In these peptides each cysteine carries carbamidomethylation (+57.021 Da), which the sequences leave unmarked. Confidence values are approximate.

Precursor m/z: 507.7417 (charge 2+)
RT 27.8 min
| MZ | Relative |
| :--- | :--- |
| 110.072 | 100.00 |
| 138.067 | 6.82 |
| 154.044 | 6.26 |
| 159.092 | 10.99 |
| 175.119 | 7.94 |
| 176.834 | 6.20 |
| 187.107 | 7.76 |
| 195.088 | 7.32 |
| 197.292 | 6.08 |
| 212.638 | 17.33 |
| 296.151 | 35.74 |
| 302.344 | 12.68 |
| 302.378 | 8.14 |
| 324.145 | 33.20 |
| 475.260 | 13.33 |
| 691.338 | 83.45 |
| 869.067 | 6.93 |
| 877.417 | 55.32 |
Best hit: HWSEVNSR
P(correct): 0.99
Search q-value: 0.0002 | Protein's organism: Saccharomyces cerevisiae | Precursor neutral mass: 1013.469 Da
Assignments: {"immonium H": 110.07, "immonium W": 159.09, "y1": 175.12, "a2": 296.15, "b2": 324.15, "y4": 475.26, "y6": 691.34, "y7": 877.42}

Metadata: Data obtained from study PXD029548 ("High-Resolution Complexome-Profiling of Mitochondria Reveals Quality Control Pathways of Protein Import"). Sample species: Saccharomyces cerevisiae. Experimental condition: material: isolated mitochondria; extract: digitonin-solubilised protein complexes, blue native gel slice; fraction: gel slice 113. The proteins had been digested by trypsin. Spectra were acquired on Orbitrap Exploris 480.